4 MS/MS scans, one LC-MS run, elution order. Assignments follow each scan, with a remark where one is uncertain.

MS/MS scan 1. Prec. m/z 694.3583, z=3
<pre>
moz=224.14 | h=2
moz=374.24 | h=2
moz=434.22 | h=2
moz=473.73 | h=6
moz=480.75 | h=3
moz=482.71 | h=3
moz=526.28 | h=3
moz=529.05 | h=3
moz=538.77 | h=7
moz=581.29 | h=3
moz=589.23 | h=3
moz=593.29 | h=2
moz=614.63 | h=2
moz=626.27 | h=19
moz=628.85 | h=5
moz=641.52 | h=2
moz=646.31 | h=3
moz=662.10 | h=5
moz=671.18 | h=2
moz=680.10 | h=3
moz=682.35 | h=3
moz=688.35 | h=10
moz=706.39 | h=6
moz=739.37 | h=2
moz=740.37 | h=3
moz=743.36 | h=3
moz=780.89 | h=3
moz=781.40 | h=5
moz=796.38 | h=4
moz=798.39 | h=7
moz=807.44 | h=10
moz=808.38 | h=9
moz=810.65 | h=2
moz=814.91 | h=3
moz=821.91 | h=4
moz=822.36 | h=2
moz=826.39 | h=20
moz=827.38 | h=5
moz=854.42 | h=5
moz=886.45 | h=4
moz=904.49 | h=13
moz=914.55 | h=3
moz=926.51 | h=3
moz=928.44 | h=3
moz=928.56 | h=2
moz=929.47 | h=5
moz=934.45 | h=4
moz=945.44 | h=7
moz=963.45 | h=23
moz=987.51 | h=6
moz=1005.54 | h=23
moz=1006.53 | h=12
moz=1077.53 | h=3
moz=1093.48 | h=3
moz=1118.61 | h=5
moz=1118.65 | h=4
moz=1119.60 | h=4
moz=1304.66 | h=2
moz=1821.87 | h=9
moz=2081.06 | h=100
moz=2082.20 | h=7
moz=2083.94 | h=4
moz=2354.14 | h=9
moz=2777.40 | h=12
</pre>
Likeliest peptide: QLAS(-h2o)EDISHITPTQGFNIK [20%]; else QLASEDIS(-h2o)HITPTQGFNIK [20%]; else QLASED(-h2o)ISHITPTQGFNIK [15%]; else QLASE(-h2o)DISHITPTQGFNIK [15%]
The site of the modification is ambiguous.
Assigned peaks (best match):
<pre>
moz=224.14 | h=2 | assignment=b2-H2O
moz=374.24 | h=2 | assignment=y3
moz=434.22 | h=2 | assignment=unknown
moz=473.73 | h=6 | assignment=unknown
moz=480.75 | h=3 | assignment=unknown
moz=482.71 | h=3 | assignment=unknown
moz=526.28 | h=3 | assignment=unknown
moz=529.05 | h=3 | assignment=unknown
moz=538.77 | h=7 | assignment=b10++
moz=581.29 | h=3 | assignment=unknown
moz=589.23 | h=3 | assignment=unknown
moz=593.29 | h=2 | assignment=unknown
moz=614.63 | h=2 | assignment=unknown
moz=626.27 | h=19 | assignment=b6
moz=628.85 | h=5 | assignment=unknown
moz=641.52 | h=2 | assignment=unknown
moz=646.31 | h=3 | assignment=unknown
moz=662.10 | h=5 | assignment=unknown
moz=671.18 | h=2 | assignment=unknown
moz=680.10 | h=3 | assignment=unknown
moz=682.35 | h=3 | assignment=unknown
moz=688.35 | h=10 | assignment=b13++
moz=706.39 | h=6 | assignment=y6
moz=739.37 | h=2 | assignment=b7
moz=740.37 | h=3 | assignment=unknown
moz=743.36 | h=3 | assignment=b14-H2O++
moz=780.89 | h=3 | assignment=b15++
moz=781.40 | h=5 | assignment=unknown
moz=796.38 | h=4 | assignment=unknown
moz=798.39 | h=7 | assignment=unknown
moz=807.44 | h=10 | assignment=y7
moz=808.38 | h=9 | assignment=b8-H2O
moz=810.65 | h=2 | assignment=unknown
moz=814.91 | h=3 | assignment=unknown
moz=821.91 | h=4 | assignment=unknown
moz=822.36 | h=2 | assignment=unknown
moz=826.39 | h=20 | assignment=b8
moz=827.38 | h=5 | assignment=unknown
moz=854.42 | h=5 | assignment=b16++
moz=886.45 | h=4 | assignment=unknown
moz=904.49 | h=13 | assignment=y8
moz=914.55 | h=3 | assignment=unknown
moz=926.51 | h=3 | assignment=unknown
moz=928.44 | h=3 | assignment=unknown
moz=928.56 | h=2 | assignment=unknown
moz=929.47 | h=5 | assignment=unknown
moz=934.45 | h=4 | assignment=unknown
moz=945.44 | h=7 | assignment=b9-H2O
moz=963.45 | h=23 | assignment=b9
moz=987.51 | h=6 | assignment=unknown
moz=1005.54 | h=23 | assignment=y9
moz=1006.53 | h=12 | assignment=unknown
moz=1077.53 | h=3 | assignment=unknown
moz=1093.48 | h=3 | assignment=unknown
moz=1118.61 | h=5 | assignment=y10
moz=1118.65 | h=4 | assignment=unknown
moz=1119.60 | h=4 | assignment=unknown
moz=1304.66 | h=2 | assignment=unknown
moz=1821.87 | h=9 | assignment=b17
moz=2081.06 | h=100 | assignment=parent
moz=2082.20 | h=7 | assignment=unknown
moz=2083.94 | h=4 | assignment=unknown
moz=2354.14 | h=9 | assignment=unknown
moz=2777.40 | h=12 | assignment=unknown
</pre>

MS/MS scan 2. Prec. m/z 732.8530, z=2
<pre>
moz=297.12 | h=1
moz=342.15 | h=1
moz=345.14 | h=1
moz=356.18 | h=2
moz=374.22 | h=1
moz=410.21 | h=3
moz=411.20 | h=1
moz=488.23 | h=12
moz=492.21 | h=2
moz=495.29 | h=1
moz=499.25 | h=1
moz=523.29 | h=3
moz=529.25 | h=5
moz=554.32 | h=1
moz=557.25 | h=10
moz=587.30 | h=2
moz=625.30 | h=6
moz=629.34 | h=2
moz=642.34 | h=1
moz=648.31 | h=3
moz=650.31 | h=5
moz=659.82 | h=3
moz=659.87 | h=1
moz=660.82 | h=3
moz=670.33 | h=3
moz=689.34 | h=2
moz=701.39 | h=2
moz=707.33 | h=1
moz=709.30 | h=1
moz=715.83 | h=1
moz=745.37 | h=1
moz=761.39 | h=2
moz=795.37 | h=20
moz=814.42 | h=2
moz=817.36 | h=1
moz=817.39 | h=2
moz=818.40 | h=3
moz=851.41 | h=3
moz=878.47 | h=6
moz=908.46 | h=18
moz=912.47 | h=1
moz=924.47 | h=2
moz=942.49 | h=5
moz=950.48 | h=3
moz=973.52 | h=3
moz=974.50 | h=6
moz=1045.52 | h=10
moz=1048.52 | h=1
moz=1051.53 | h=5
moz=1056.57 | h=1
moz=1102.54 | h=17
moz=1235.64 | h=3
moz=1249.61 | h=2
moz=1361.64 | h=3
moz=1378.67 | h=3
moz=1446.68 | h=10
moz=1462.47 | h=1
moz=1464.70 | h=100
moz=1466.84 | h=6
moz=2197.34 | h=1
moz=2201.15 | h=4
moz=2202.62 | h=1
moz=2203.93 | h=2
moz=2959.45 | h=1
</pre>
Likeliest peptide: SGAFGHLFRPDNF [99%]
Assigned peaks:
<pre>
moz=297.12 | h=1 | assignment=unknown
moz=342.15 | h=1 | assignment=int(FGH)
moz=345.14 | h=1 | assignment=unknown
moz=356.18 | h=2 | assignment=unknown
moz=374.22 | h=1 | assignment=unknown
moz=410.21 | h=3 | assignment=unknown
moz=411.20 | h=1 | assignment=unknown
moz=488.23 | h=12 | assignment=unknown
moz=492.21 | h=2 | assignment=y4
moz=495.29 | h=1 | assignment=unknown
moz=499.25 | h=1 | assignment=unknown
moz=523.29 | h=3 | assignment=unknown
moz=529.25 | h=5 | assignment=a6
moz=554.32 | h=1 | assignment=int(HLFR)
moz=557.25 | h=10 | assignment=b6
moz=587.30 | h=2 | assignment=unknown
moz=625.30 | h=6 | assignment=y10++
moz=629.34 | h=2 | assignment=unknown
moz=642.34 | h=1 | assignment=unknown
moz=648.31 | h=3 | assignment=y5
moz=650.31 | h=5 | assignment=b12++
moz=659.82 | h=3 | assignment=unknown
moz=659.87 | h=1 | assignment=unknown
moz=660.82 | h=3 | assignment=y11++
moz=670.33 | h=3 | assignment=b7
moz=689.34 | h=2 | assignment=y12++
moz=701.39 | h=2 | assignment=unknown
moz=707.33 | h=1 | assignment=unknown
moz=709.30 | h=1 | assignment=unknown
moz=715.83 | h=1 | assignment=unknown
moz=745.37 | h=1 | assignment=unknown
moz=761.39 | h=2 | assignment=unknown
moz=795.37 | h=20 | assignment=y6
moz=814.42 | h=2 | assignment=unknown
moz=817.36 | h=1 | assignment=unknown
moz=817.39 | h=2 | assignment=b8
moz=818.40 | h=3 | assignment=unknown
moz=851.41 | h=3 | assignment=unknown
moz=878.47 | h=6 | assignment=unknown
moz=908.46 | h=18 | assignment=y7
moz=912.47 | h=1 | assignment=unknown
moz=924.47 | h=2 | assignment=unknown
moz=942.49 | h=5 | assignment=unknown
moz=950.48 | h=3 | assignment=unknown
moz=973.52 | h=3 | assignment=unknown
moz=974.50 | h=6 | assignment=unknown
moz=1045.52 | h=10 | assignment=y8
moz=1048.52 | h=1 | assignment=unknown
moz=1051.53 | h=5 | assignment=unknown
moz=1056.57 | h=1 | assignment=unknown
moz=1102.54 | h=17 | assignment=y9
moz=1235.64 | h=3 | assignment=unknown
moz=1249.61 | h=2 | assignment=y10
moz=1361.64 | h=3 | assignment=unknown
moz=1378.67 | h=3 | assignment=unknown
moz=1446.68 | h=10 | assignment=unknown
moz=1462.47 | h=1 | assignment=unknown
moz=1464.70 | h=100 | assignment=parent
moz=1466.84 | h=6 | assignment=unknown
moz=2197.34 | h=1 | assignment=unknown
moz=2201.15 | h=4 | assignment=unknown
moz=2202.62 | h=1 | assignment=unknown
moz=2203.93 | h=2 | assignment=unknown
moz=2959.45 | h=1 | assignment=unknown
</pre>

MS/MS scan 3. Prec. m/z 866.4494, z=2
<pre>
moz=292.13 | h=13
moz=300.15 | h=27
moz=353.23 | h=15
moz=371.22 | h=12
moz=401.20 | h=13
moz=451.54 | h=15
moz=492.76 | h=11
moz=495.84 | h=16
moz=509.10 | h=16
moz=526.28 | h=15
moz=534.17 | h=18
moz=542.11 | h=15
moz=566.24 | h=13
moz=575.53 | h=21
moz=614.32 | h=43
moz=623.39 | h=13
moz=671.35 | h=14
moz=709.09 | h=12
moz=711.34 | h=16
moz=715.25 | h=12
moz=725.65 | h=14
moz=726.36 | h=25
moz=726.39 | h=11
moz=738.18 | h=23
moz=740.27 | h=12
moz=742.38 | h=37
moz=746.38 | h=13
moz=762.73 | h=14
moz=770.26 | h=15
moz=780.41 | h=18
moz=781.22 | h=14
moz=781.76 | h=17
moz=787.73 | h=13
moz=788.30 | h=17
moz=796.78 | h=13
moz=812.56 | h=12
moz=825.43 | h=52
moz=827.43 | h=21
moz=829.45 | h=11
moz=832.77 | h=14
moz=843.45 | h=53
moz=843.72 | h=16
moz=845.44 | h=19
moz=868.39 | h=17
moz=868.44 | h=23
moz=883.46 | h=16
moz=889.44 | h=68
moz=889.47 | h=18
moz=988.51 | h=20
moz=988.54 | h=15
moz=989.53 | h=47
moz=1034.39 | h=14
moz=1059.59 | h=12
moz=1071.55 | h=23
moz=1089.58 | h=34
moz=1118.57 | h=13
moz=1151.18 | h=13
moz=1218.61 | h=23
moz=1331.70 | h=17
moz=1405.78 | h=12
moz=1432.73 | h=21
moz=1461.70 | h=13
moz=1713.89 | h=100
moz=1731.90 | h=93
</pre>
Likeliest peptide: (cam)-LETLETVFQGEGVPR [50%]; else LE(cam)TLETVFQGEGVPR [20%]
The site of the modification is ambiguous.
Assigned peaks (best match):
<pre>
moz=292.13 | h=13 | assignment=unknown
moz=300.15 | h=27 | assignment=b2
moz=353.23 | h=15 | assignment=y3-H2O
moz=371.22 | h=12 | assignment=unknown
moz=401.20 | h=13 | assignment=b3
moz=451.54 | h=15 | assignment=unknown
moz=492.76 | h=11 | assignment=unknown
moz=495.84 | h=16 | assignment=unknown
moz=509.10 | h=16 | assignment=unknown
moz=526.28 | h=15 | assignment=unknown
moz=534.17 | h=18 | assignment=unknown
moz=542.11 | h=15 | assignment=unknown
moz=566.24 | h=13 | assignment=unknown
moz=575.53 | h=21 | assignment=unknown
moz=614.32 | h=43 | assignment=y6
moz=623.39 | h=13 | assignment=unknown
moz=671.35 | h=14 | assignment=unknown
moz=709.09 | h=12 | assignment=unknown
moz=711.34 | h=16 | assignment=unknown
moz=715.25 | h=12 | assignment=unknown
moz=725.65 | h=14 | assignment=unknown
moz=726.36 | h=25 | assignment=b6-H2O
moz=726.39 | h=11 | assignment=unknown
moz=738.18 | h=23 | assignment=unknown
moz=740.27 | h=12 | assignment=unknown
moz=742.38 | h=37 | assignment=y7
moz=746.38 | h=13 | assignment=unknown
moz=762.73 | h=14 | assignment=unknown
moz=770.26 | h=15 | assignment=unknown
moz=780.41 | h=18 | assignment=unknown
moz=781.22 | h=14 | assignment=unknown
moz=781.76 | h=17 | assignment=unknown
moz=787.73 | h=13 | assignment=unknown
moz=788.30 | h=17 | assignment=unknown
moz=796.78 | h=13 | assignment=unknown
moz=812.56 | h=12 | assignment=unknown
moz=825.43 | h=52 | assignment=b7-H2O
moz=827.43 | h=21 | assignment=unknown
moz=829.45 | h=11 | assignment=unknown
moz=832.77 | h=14 | assignment=unknown
moz=843.45 | h=53 | assignment=b7
moz=843.72 | h=16 | assignment=unknown
moz=845.44 | h=19 | assignment=unknown
moz=868.39 | h=17 | assignment=unknown
moz=868.44 | h=23 | assignment=unknown
moz=883.46 | h=16 | assignment=unknown
moz=889.44 | h=68 | assignment=y8
moz=889.47 | h=18 | assignment=unknown
moz=988.51 | h=20 | assignment=y9
moz=988.54 | h=15 | assignment=unknown
moz=989.53 | h=47 | assignment=unknown
moz=1034.39 | h=14 | assignment=unknown
moz=1059.59 | h=12 | assignment=unknown
moz=1071.55 | h=23 | assignment=y10-H2O
moz=1089.58 | h=34 | assignment=y10
moz=1118.57 | h=13 | assignment=b9
moz=1151.18 | h=13 | assignment=unknown
moz=1218.61 | h=23 | assignment=y11
moz=1331.70 | h=17 | assignment=y12
moz=1405.78 | h=12 | assignment=unknown
moz=1432.73 | h=21 | assignment=y13
moz=1461.70 | h=13 | assignment=unknown
moz=1713.89 | h=100 | assignment=unknown
moz=1731.90 | h=93 | assignment=unknown
</pre>

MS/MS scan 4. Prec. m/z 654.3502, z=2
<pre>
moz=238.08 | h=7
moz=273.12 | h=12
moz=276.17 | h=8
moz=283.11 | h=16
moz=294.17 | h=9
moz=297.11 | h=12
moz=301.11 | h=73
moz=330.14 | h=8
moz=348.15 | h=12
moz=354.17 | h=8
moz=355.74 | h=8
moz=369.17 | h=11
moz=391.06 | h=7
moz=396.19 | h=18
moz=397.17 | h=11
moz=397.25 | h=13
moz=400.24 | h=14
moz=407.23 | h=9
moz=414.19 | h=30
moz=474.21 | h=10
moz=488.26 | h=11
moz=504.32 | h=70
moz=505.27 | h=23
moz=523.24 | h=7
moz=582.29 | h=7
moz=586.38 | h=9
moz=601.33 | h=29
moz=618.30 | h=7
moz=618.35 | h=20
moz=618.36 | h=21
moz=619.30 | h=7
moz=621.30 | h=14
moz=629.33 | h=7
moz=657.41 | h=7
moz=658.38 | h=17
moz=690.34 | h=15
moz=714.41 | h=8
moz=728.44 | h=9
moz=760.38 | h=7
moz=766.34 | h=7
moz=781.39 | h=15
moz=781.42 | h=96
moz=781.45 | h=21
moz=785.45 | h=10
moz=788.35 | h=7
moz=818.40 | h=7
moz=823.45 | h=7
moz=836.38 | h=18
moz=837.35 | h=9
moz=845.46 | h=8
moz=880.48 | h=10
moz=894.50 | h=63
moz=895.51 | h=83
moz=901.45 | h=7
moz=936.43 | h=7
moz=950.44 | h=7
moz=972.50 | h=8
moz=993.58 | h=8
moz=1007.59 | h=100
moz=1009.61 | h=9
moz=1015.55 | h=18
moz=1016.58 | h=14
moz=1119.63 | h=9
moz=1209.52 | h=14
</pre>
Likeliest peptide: (cam)-DQLLYNPLFK [50%]; else D(cam)QLLYNPLFK [15%]
The site of the modification is ambiguous.
Assigned peaks (best match):
<pre>
moz=238.08 | h=7 | assignment=unknown
moz=273.12 | h=12 | assignment=a2
moz=276.17 | h=8 | assignment=y2-H2O
moz=283.11 | h=16 | assignment=b2-H2O
moz=294.17 | h=9 | assignment=unknown
moz=297.11 | h=12 | assignment=unknown
moz=301.11 | h=73 | assignment=b2
moz=330.14 | h=8 | assignment=unknown
moz=348.15 | h=12 | assignment=unknown
moz=354.17 | h=8 | assignment=unknown
moz=355.74 | h=8 | assignment=unknown
moz=369.17 | h=11 | assignment=unknown
moz=391.06 | h=7 | assignment=unknown
moz=396.19 | h=18 | assignment=b3-H2O
moz=397.17 | h=11 | assignment=b3-NH3
moz=397.25 | h=13 | assignment=unknown
moz=400.24 | h=14 | assignment=unknown
moz=407.23 | h=9 | assignment=unknown
moz=414.19 | h=30 | assignment=b3
moz=474.21 | h=10 | assignment=unknown
moz=488.26 | h=11 | assignment=unknown
moz=504.32 | h=70 | assignment=y4
moz=505.27 | h=23 | assignment=unknown
moz=523.24 | h=7 | assignment=unknown
moz=582.29 | h=7 | assignment=unknown
moz=586.38 | h=9 | assignment=unknown
moz=601.33 | h=29 | assignment=y5-NH3
moz=618.30 | h=7 | assignment=unknown
moz=618.35 | h=20 | assignment=unknown
moz=618.36 | h=21 | assignment=y5
moz=619.30 | h=7 | assignment=unknown
moz=621.30 | h=14 | assignment=unknown
moz=629.33 | h=7 | assignment=unknown
moz=657.41 | h=7 | assignment=unknown
moz=658.38 | h=17 | assignment=unknown
moz=690.34 | h=15 | assignment=b5
moz=714.41 | h=8 | assignment=unknown
moz=728.44 | h=9 | assignment=unknown
moz=760.38 | h=7 | assignment=unknown
moz=766.34 | h=7 | assignment=unknown
moz=781.39 | h=15 | assignment=unknown
moz=781.42 | h=96 | assignment=y6
moz=781.45 | h=21 | assignment=unknown
moz=785.45 | h=10 | assignment=unknown
moz=788.35 | h=7 | assignment=unknown
moz=818.40 | h=7 | assignment=unknown
moz=823.45 | h=7 | assignment=unknown
moz=836.38 | h=18 | assignment=unknown
moz=837.35 | h=9 | assignment=unknown
moz=845.46 | h=8 | assignment=unknown
moz=880.48 | h=10 | assignment=unknown
moz=894.50 | h=63 | assignment=y7
moz=895.51 | h=83 | assignment=unknown
moz=901.45 | h=7 | assignment=b7
moz=936.43 | h=7 | assignment=unknown
moz=950.44 | h=7 | assignment=unknown
moz=972.50 | h=8 | assignment=unknown
moz=993.58 | h=8 | assignment=unknown
moz=1007.59 | h=100 | assignment=y8
moz=1009.61 | h=9 | assignment=unknown
moz=1015.55 | h=18 | assignment=unknown
moz=1016.58 | h=14 | assignment=unknown
moz=1119.63 | h=9 | assignment=unknown
moz=1209.52 | h=14 | assignment=unknown
</pre>

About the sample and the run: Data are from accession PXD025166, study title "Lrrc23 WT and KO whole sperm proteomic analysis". The biological material was derived from Mus musculus. Conditions of this sample: material: sperm; genotype: wild type; extract: urea lysate, trypsin digest. The digest was prepared with trypsin. The peptides were measured on timsTOF Pro.